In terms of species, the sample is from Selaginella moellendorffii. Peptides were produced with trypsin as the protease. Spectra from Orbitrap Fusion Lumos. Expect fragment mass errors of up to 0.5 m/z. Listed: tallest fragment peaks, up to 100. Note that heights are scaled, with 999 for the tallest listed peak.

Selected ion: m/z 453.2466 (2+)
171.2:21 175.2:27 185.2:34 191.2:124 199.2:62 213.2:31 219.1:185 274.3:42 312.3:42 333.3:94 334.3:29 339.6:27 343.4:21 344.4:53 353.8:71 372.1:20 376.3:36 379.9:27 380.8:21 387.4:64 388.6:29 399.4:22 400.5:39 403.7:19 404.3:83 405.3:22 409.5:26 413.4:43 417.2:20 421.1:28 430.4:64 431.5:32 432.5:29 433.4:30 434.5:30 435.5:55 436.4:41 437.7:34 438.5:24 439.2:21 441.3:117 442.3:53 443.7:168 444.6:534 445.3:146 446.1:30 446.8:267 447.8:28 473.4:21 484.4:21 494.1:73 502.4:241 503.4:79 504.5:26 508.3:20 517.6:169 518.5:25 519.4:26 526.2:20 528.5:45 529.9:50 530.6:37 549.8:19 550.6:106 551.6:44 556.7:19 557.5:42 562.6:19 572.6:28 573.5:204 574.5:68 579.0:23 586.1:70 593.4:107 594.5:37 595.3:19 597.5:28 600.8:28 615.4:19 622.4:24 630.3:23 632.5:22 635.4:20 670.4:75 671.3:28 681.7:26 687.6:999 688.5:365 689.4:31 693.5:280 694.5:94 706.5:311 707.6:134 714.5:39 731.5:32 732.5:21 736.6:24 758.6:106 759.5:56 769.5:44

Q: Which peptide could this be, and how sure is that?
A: FANADIVR
Estimated confidence: very high

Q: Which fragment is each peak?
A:
y6	687.6
prec-H2O^2	444.6
y6 iso1	688.5
y4	502.4
y5	573.5
b2	219.1
a2	191.2
y7	758.6
b3	333.3
b4	404.3
y4 iso1	503.4
y5 iso1	574.5
y3	387.4
y7 iso1	759.5
y2	274.3
b7-NH3	714.5
b7	731.5
y1	175.2
b5	519.4
b4 iso1	405.3
b6	632.5
y4-H2O	484.4
b6-NH3	615.4